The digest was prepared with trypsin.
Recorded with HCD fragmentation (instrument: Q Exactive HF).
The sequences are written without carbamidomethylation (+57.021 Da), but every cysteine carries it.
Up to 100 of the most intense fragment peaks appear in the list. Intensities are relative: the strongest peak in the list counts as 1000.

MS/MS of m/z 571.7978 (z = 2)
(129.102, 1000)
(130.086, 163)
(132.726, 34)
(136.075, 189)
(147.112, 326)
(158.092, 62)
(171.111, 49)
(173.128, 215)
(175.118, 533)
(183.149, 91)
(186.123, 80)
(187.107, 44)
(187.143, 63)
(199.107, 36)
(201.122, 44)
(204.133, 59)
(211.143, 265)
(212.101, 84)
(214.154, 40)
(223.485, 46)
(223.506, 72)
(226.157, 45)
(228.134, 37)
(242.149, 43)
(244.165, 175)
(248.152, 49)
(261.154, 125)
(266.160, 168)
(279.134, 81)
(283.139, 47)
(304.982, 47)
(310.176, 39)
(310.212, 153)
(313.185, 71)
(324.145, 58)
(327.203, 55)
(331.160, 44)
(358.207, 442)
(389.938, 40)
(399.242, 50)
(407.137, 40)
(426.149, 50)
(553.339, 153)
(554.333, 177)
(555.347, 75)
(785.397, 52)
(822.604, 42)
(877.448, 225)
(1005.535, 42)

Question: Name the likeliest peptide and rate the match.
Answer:
1) HKGEVSFPGGK 0.99

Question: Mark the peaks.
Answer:
* 147.11 = y1
* 204.13 = y2
* 261.15 = y3
* 358.21 = y4
* 1005.54 = y10
* 266.16 = b2
* 785.40 = b7
* 129.10 = y1-H2O
* 130.09 = y1-NH3
* 186.12 = y2-H2O
* 187.11 = y2-NH3
* 248.15 = b2-H2O
* 212.10 = int(PGG)

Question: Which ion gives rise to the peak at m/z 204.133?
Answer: At m/z 204.133 the ion is y2, which denotes the last 2 residues (GK), charge 1+.

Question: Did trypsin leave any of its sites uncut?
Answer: 1 missed: after K2.

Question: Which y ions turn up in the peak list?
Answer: y1, y2, y3, y4 and y10.

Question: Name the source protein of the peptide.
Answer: Mitochondrial coenzyme A diphosphatase NUDT8 (Nudt8, Q9CR24), residues 60 to 70.